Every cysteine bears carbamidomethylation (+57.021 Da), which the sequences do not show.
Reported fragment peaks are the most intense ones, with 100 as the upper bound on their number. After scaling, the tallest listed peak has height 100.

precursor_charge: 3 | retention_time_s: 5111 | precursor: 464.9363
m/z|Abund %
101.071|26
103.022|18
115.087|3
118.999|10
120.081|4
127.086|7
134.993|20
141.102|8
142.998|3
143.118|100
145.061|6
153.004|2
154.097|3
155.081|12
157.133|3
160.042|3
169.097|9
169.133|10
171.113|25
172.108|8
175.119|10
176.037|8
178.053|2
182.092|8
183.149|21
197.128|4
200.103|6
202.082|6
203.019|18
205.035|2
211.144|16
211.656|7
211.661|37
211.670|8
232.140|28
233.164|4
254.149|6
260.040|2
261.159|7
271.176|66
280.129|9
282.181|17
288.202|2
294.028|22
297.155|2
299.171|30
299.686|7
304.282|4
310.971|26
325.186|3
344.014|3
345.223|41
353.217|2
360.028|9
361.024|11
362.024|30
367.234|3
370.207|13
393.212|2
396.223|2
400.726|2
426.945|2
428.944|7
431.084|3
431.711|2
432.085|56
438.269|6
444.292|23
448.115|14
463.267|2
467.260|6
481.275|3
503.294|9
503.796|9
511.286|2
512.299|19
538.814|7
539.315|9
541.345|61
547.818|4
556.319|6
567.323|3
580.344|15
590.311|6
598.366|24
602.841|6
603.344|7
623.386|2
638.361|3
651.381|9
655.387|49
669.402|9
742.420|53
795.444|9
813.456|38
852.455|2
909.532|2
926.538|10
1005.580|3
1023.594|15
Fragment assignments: 101.071 is immonium Q, 127.086 is int GP-CO, 141.102 is int AP-CO, 143.118 is a(2), 145.061 is int SG, 155.081 is int GP, 169.097 is int AP, 169.133 is int PV-CO, 171.113 is b(2), 172.108 is int QA-CO, 175.119 is y(1), 183.149 is int PL-CO, 197.128 is int PV, 200.103 is int QA, 202.082 is int SGG, 211.144 is int PL, 232.140 is y(2), 254.149 is int GPV, 271.176 is y(5)++, 282.181 is int APL, 297.155 is int QAP, 299.171 is b(3), 299.686 is y(6)++, 345.223 is y(3), 353.217 is int APLA, 367.234 is int GPVL, 370.207 is b(4), 444.292 is y(4), 467.260 is b(5), 503.294 is y(11)-H2O++, 503.796 is y(11)-H2O++ iso1, 512.299 is y(11)++, 538.814 is y(12)-H2O++, 539.315 is y(12)-H2O++ iso1, 541.345 is y(5), 547.818 is y(12)++, 580.344 is b(6), 598.366 is y(6), 602.841 is y(13)-H2O++, 603.344 is y(13)-H2O++ iso1, 623.386 is a(7), 638.361 is y(7)-NH3, 651.381 is b(7), 655.387 is y(7), 742.420 is y(8), 813.456 is y(9), 852.455 is b(10), 926.538 is y(10), 1005.580 is y(11)-H2O, 1023.594 is y(11)
Sequence: GLQAPLASGGPVLGR (firm, 99%)
PTMs: none | Bond coverage: 13 of 14 | Taxon: Homo sapiens | Precursor neutral mass: 1391.787 Da

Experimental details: The sample is from Homo sapiens. The sample: strain: U2OS; material: cells; extract: SUMO-modified peptides enriched; method: Q Exactive HF, unfractionated; fraction: unfractionated. The protease here was trypsin. The spectra were recorded with HCD fragmentation.